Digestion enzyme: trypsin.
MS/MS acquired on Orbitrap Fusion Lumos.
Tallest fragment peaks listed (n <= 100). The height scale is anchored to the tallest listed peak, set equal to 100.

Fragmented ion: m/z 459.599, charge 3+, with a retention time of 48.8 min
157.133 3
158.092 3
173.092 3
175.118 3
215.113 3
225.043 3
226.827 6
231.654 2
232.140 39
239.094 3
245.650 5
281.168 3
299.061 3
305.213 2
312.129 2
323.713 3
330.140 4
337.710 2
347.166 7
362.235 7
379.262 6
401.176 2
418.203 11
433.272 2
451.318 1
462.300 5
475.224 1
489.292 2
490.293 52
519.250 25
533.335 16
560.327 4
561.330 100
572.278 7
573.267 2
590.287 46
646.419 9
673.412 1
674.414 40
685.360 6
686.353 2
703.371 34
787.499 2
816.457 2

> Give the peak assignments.
175.118 [y1 +R]; 232.140 [y2 +G]; 347.166 [y3 +D]; 418.203 [y4 +A]; 519.250 [y5 +T]; 590.287 [y6 +A]; 703.371 [y7 +I]; 816.457 [y8 +I]; 362.235 [b1 +[TMTpro]-G]; 490.293 [b2 +Q]; 561.330 [b3 +A]; 674.414 [b4 +I]; 787.499 [b5 +I]; 158.092 [y1-NH3]; 215.113 [y2-NH3]; 330.140 [y3-NH3]; 401.176 [y4-NH3]; 572.278 [y6-H2O]; 685.360 [y7-H2O]; 462.300 [a2]; 533.335 [a3]; 646.419 [a4]; 173.092 [AT internal]; 305.213 [tag ion]

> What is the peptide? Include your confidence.
- [TMTpro]-GQAIIATADGR (99%)

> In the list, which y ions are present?
y1, y2, y3, y4, y5, y6, y7 and y8.

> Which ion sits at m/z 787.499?
Peak at m/z 787.499, assigned b5: the first 5 residues (GQAII), charge 1+.